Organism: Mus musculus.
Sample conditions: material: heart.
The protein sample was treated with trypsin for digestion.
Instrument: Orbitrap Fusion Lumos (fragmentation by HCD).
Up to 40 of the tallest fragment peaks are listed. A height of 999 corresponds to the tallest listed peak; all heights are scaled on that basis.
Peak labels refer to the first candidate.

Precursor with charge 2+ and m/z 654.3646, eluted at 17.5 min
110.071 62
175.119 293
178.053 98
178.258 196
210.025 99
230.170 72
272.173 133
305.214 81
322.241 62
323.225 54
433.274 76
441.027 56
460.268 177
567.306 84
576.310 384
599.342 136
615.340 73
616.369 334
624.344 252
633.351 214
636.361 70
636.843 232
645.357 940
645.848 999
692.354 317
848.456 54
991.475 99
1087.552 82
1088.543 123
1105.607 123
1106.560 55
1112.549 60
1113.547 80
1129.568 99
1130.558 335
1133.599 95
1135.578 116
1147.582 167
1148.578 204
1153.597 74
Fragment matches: 175.119 y1 +R; 460.268 y3 +WV; 616.369 y4 +R; 433.274 b1 +(+304.21)-Q; 692.354 b4 +GSD; 848.456 b5 +R; 1133.599 b7 +WV; 567.306 b7^2+; 599.342 y4-17; 1105.607 a7; 645.357 parent-18^2+; 645.848 parent-17^2+; 305.214 intact tag
Potential peptides:
  (+304.21)-QGSDRWVR, probability 0.90
Modifications: a TMTpro tag on the N-terminus; Molecular formula: C50[13C]7H91N17[15N]2O16; Calculated monoisotopic mass: 1306.7067 Da; Precursor mass error: +6.1 ppm; Backbone bonds with an ion: 4 of 7; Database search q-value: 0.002; Protein match: Titin (Ttn, A2ASS6)